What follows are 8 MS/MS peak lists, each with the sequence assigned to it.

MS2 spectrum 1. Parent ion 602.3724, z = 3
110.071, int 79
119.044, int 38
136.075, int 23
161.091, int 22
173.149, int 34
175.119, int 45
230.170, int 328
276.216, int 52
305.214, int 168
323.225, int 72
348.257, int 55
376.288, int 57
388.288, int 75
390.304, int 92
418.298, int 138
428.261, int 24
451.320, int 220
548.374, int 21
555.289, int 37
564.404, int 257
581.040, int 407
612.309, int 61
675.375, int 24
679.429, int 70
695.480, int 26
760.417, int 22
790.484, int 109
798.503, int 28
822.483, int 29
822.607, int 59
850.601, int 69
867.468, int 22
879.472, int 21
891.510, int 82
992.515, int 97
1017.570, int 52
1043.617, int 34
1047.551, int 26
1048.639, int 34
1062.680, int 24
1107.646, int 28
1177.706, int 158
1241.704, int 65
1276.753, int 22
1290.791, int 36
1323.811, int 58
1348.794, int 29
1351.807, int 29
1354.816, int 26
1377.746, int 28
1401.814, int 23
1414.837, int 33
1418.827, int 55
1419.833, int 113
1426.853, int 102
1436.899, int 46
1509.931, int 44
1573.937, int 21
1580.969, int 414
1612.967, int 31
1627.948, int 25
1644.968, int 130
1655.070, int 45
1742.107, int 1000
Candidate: (+304.21)-LK(+304.21)M(+15.99)EDIK(+304.21)
Reliability: confident
Modified residues: a TMTpro tag on the N-terminus, a TMTpro tag on K2, oxidation on M3 and a TMTpro tag on K7
Formula: C62[13C]21H144N12[15N]6O22S
Monoisotopic mass: 1804.0950 Da
Error: +0.2 ppm
Cleavages seen: 5 of 6
Assigned peaks: {"y1": 451.320, "y2": 564.404, "y3": 679.429, "b1": 418.298, "b2": 850.601, "b5": 1241.704, "y5-CH4SO": 891.510, "y6-CH4SO": 1323.811, "b4-CH4SO": 1062.680, "b5-CH4SO": 1177.706, "b6-CH4SO": 1290.791, "a1": 390.304, "a2": 822.607, "p-CH4SO+++": 581.040, "tag ion": 305.214}

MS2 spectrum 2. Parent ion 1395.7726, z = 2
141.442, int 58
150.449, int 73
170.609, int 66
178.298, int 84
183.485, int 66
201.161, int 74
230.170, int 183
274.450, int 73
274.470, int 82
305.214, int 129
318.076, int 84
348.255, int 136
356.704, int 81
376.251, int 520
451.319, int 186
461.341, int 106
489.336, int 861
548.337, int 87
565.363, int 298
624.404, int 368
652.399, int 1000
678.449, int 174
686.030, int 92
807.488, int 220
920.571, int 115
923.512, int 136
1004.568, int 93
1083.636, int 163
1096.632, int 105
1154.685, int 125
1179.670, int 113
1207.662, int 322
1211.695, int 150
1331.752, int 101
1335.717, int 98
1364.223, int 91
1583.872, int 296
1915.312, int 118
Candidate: (+304.21)-ALYPSSVGQPFQGAYLEINK(+304.21)
Reliability: confident
Modified residues: a TMTpro tag on the N-terminus and a TMTpro tag on K20
Formula: C117[13C]14H202N26[15N]4O36
Monoisotopic mass: 2789.5249 Da
Error: +2.1 ppm
Cleavages seen: 12 of 19
Assigned peaks: {"y1": 451.319, "y2": 565.363, "y3": 678.449, "y4": 807.488, "y5": 920.571, "y6": 1083.636, "y8": 1211.695, "y11": 1583.872, "b1": 376.251, "b2": 489.336, "b3": 652.399, "b6": 923.512, "b9": 1207.662, "y2-NH3": 548.337, "b7-H2O": 1004.568, "a1": 348.255, "a2": 461.341, "a3": 624.404, "a9": 1179.670, "tag ion": 305.214}

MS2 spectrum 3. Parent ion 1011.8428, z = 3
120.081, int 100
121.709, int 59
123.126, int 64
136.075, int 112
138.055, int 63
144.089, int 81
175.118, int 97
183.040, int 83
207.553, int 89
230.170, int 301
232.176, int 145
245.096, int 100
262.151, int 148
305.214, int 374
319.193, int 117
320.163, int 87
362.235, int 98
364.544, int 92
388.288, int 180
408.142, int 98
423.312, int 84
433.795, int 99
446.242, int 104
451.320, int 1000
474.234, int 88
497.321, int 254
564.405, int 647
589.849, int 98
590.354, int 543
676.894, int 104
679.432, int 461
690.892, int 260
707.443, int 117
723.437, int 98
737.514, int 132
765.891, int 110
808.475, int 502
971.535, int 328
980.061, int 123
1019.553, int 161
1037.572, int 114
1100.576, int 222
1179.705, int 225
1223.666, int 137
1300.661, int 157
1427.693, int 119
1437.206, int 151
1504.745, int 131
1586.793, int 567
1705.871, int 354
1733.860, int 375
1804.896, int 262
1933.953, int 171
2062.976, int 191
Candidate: [+304.2071]-K[+304.2071]QQADSNC[+45.9877]GFAEEYEDLK[+304.2071]
Reliability: fairly confident
Assigned peaks: {"y1": 451.320, "y2": 564.405, "y3": 679.432, "y4": 808.475, "y5": 971.535, "y6": 1100.576, "y8": 1300.661, "y10": 1504.745, "b1": 737.514, "b3++": 497.321, "b5": 1179.705, "b5++": 590.354, "b7++": 690.892, "b9": 1586.793, "b10": 1733.860, "b11": 1804.896, "b12": 1933.953, "b13": 2062.976, "a10": 1705.871, "internal YED": 408.142, "imm(F)": 120.081, "imm(Y)": 136.075, "tag ion": 305.214}

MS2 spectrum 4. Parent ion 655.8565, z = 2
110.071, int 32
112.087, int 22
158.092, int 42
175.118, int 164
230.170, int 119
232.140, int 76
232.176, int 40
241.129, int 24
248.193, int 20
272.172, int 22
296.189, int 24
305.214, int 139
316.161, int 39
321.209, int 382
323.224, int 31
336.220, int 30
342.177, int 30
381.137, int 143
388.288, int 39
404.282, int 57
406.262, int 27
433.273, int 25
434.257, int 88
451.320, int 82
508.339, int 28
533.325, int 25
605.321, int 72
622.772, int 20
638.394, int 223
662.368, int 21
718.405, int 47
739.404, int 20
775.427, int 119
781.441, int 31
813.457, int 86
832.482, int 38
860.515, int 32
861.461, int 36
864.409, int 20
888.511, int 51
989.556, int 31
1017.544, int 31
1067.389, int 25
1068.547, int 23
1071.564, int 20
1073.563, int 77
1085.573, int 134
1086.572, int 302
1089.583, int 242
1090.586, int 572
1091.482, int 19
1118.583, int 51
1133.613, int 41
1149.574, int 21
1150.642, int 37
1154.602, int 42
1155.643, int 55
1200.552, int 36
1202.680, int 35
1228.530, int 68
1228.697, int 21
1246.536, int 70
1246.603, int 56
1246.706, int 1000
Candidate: (+304.21)-EGNLGITM(+15.99)R
Reliability: fairly confident
Modified residues: a TMTpro tag on the N-terminus and oxidation on M8
Formula: C48[13C]7H96N14[15N]2O18S
Monoisotopic mass: 1309.6985 Da
Error: -0.0 ppm
Cleavages seen: 7 of 8
Assigned peaks: {"y1": 175.118, "b1": 434.257, "b3": 605.321, "b4": 718.405, "b5": 775.427, "b6": 888.511, "b7": 989.556, "y1-NH3": 158.092, "y8-CH4SO": 813.457, "b8-H2O": 1118.583, "a1": 406.262, "a6": 860.515, "imm(R-NH3)": 112.087, "tag ion": 305.214}

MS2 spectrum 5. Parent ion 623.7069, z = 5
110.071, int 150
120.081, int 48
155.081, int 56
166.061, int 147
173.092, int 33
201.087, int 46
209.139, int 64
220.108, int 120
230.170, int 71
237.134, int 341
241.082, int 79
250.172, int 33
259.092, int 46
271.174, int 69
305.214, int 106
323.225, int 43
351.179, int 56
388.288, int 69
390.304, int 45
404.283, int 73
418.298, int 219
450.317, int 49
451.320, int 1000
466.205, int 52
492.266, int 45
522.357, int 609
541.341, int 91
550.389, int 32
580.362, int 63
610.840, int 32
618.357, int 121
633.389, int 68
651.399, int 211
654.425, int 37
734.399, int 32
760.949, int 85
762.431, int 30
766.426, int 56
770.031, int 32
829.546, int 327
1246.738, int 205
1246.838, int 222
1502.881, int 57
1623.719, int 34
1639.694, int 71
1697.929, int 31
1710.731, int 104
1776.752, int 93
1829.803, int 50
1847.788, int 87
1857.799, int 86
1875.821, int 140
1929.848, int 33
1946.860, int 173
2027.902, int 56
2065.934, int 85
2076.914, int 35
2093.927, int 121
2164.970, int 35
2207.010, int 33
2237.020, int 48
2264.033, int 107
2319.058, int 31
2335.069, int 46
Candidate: (+304.21)-VHNDAQNFDYDHDAFLGAEEAK(+304.21)
Reliability: confident
Modified residues: a TMTpro tag on the N-terminus and a TMTpro tag on K22
Formula: C125[13C]14H202N32[15N]4O45
Monoisotopic mass: 3113.4976 Da
Error: +0.2 ppm
Cleavages seen: 11 of 21
Assigned peaks: {"y1": 451.320, "y2": 522.357, "y3": 651.399, "b1": 404.283, "b2": 541.341, "b2++": 271.174, "b13": 1875.821, "b14": 1946.860, "b15": 2093.927, "b16": 2207.010, "b17": 2264.033, "b18": 2335.069, "y3-H2O": 633.389, "y4-H2O": 762.431, "b13-H2O": 1857.799, "b14-NH3": 1929.848, "b15-NH3": 2076.914, "a15": 2065.934, "internal AE-CO": 173.092, "internal AE": 201.087, "internal EE-H2O": 241.082, "internal EE": 259.092, "imm(H)": 110.071, "imm(F)": 120.081, "tag ion": 305.214}

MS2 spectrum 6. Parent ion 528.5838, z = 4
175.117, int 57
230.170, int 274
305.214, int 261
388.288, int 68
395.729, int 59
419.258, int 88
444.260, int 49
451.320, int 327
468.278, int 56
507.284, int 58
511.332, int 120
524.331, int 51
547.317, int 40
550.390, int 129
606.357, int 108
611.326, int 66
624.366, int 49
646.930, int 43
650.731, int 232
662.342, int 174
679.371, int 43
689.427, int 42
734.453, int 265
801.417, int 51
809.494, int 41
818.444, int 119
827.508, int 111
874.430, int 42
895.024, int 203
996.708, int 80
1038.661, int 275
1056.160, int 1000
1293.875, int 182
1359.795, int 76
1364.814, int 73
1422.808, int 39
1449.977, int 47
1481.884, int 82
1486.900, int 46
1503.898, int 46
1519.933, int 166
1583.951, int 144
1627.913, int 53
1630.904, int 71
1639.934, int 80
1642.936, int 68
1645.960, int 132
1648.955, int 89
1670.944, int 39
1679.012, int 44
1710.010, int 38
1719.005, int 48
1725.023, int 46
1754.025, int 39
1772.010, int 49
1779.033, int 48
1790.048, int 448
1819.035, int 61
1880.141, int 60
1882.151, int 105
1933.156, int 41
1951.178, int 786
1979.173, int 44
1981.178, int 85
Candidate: (+304.21)-NQDRPSLLK(+304.21)K(+304.21)
Reliability: fairly confident
Modified residues: a TMTpro tag on the N-terminus, a TMTpro tag on K9 and a TMTpro tag on K10
Formula: C75[13C]21H166N20[15N]6O25
Monoisotopic mass: 2110.3044 Da
Error: +0.8 ppm
Cleavages seen: 6 of 9
Assigned peaks: {"y1": 451.320, "y3": 996.708, "y6": 1293.875, "y7": 1449.977, "b1": 419.258, "b2": 547.317, "b3": 662.342, "b4": 818.444, "b4-NH3": 801.417, "p-NH3++++": 524.331, "p++": 1056.160, "tag ion": 305.214}

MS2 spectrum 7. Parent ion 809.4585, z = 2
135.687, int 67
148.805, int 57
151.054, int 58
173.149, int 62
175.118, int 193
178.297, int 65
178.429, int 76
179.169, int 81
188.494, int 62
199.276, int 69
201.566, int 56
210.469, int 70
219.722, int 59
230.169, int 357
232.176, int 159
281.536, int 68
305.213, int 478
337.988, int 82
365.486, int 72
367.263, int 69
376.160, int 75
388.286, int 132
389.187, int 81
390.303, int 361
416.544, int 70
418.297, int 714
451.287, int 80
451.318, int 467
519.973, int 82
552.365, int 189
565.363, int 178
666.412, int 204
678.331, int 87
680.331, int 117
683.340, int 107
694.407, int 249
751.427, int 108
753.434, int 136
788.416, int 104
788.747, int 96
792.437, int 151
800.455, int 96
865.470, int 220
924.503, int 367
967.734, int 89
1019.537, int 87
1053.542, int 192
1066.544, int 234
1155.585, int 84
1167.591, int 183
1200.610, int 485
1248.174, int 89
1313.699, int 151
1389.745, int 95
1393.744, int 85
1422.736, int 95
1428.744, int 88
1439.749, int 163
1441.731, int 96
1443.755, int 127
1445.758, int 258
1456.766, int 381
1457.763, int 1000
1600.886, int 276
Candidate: (+304.21)-IFEGNSNTK(+304.21)
Reliability: confident
Modified residues: a TMTpro tag on the N-terminus and a TMTpro tag on K9
Formula: C59[13C]14H118N14[15N]4O22
Monoisotopic mass: 1616.9019 Da
Error: +0.3 ppm
Cleavages seen: 8 of 8
Assigned peaks: {"y1": 451.318, "y2": 552.365, "y3": 666.412, "y4": 753.434, "y6": 924.503, "y7": 1053.542, "y8": 1200.610, "b1": 418.297, "b2": 565.363, "b3": 694.407, "b4": 751.427, "b5": 865.470, "b7": 1066.544, "b8": 1167.591, "a1": 390.303, "p-H2O++": 800.455, "tag ion": 305.213}

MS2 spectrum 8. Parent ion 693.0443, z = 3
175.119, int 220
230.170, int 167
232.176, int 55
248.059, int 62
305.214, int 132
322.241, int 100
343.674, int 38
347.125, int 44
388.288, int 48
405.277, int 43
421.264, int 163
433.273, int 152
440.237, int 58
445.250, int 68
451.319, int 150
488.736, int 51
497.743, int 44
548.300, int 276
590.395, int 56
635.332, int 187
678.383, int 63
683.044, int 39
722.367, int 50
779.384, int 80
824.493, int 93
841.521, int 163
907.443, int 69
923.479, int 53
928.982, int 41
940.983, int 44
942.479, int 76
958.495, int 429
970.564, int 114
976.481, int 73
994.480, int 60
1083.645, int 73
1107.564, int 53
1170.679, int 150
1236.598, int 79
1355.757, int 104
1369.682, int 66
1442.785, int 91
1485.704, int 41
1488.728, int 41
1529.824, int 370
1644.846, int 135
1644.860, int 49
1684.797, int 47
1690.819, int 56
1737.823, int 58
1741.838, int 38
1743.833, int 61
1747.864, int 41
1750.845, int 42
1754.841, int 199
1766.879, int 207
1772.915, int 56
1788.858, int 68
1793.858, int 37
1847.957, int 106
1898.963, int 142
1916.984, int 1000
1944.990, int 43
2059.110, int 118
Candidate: (+304.21)-QDSSGQSLESFK(+304.21)R
Reliability: confident
Modified residues: a TMTpro tag on the N-terminus and a TMTpro tag on K12
Formula: C76[13C]14H147N21[15N]4O30
Monoisotopic mass: 2076.1097 Da
Error: +0.7 ppm
Cleavages seen: 10 of 12
Assigned peaks: {"y1": 175.119, "y4": 841.521, "y4++": 421.264, "y5": 970.564, "y6": 1083.645, "y7": 1170.679, "y9": 1355.757, "y9++": 678.383, "y10": 1442.785, "y11": 1529.824, "y12": 1644.846, "b1": 433.273, "b2": 548.300, "b3": 635.332, "b4": 722.367, "b5": 779.384, "b6": 907.443, "b7": 994.480, "b8": 1107.564, "b9": 1236.598, "y2-NH3": 590.395, "y4-NH3": 824.493, "a1": 405.277, "tag ion": 305.214}

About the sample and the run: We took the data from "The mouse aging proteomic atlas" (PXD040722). Sampled organism(s): Mus musculus. The proteins underwent trypsin digestion. Note that the instrument was Orbitrap Fusion Lumos.